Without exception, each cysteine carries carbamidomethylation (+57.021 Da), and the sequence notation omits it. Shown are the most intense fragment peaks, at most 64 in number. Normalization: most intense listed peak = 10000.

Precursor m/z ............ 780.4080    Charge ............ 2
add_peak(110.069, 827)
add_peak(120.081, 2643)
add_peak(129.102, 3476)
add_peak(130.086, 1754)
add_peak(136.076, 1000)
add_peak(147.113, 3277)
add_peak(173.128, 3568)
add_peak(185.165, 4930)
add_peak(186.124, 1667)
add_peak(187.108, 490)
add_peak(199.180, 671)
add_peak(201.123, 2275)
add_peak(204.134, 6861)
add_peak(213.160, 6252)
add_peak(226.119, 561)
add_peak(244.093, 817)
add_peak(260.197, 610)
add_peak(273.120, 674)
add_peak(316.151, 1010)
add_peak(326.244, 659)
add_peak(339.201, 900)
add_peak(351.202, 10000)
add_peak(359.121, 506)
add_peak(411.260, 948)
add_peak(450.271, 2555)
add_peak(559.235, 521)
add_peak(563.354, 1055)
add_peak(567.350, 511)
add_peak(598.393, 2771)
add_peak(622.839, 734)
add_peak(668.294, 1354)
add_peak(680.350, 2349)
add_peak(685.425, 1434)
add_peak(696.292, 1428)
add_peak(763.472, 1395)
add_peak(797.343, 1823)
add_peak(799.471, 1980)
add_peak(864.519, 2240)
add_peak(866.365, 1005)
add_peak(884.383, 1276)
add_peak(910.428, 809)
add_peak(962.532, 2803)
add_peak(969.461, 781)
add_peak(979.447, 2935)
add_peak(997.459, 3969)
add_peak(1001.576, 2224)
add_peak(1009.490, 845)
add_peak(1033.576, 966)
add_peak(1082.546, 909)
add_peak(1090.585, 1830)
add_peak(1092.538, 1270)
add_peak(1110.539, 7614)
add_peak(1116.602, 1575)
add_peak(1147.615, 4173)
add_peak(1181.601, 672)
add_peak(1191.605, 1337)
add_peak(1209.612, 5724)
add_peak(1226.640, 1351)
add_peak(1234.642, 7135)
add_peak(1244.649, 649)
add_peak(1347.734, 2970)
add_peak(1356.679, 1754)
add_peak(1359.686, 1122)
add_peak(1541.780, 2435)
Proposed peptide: SLDQDHTSLLVFGK
Posterior probability: 99%
PTMs: none | Formula: C69H110N18O23 | Calculated monoisotopic mass: 1558.7991 Da | Cleavages seen: 11 of 13 | Protein match: Alpha-mannosidase (SMACR_00353, A0A8S8ZHH8) | Residues: 481-494 | Organism: Sordaria macrospora | Residues the ladder does not order: S1-L2, S8-L9
Assignments:
ion	m/z
y1	147.113
y2	204.134
y3	351.202
y4	450.271
y5	563.354
y7	763.472
y8	864.519
y9	1001.576
y10	1116.602
y11^2	622.839
y12	1359.686
y12^2	680.350
b2	201.123
b3	316.151
b5	559.235
b6	696.292
b7	797.343
b9	997.459
b10	1110.539
b11	1209.612
b12	1356.679
y1-H2O	129.102
y1-NH3	130.086
y2-H2O	186.124
y2-NH3	187.108
b8-H2O	866.365
b9-H2O	979.447
b10-H2O	1092.538
b11-H2O	1191.605
a2	173.128
a9	969.461
a10	1082.546
int LV-CO	185.165
int LV	213.160
int DQ	244.093
int LLV	326.244
int DQD	359.121
immonium H	110.069
immonium F	120.081

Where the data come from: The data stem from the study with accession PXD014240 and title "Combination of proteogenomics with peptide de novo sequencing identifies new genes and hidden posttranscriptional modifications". The sample derives from Sordaria macrospora. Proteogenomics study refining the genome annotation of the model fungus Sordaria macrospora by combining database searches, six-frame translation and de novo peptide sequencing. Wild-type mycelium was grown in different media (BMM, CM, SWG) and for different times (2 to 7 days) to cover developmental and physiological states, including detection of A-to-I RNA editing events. Sample conditions: strain: R19027 (wild type); genotype: wild type; genome: PRJNA391581; material: mycelium; time: 7 days; medium: BMM liquid medium; method: trypsin digestion, pH 8. Digestion was done with trypsin.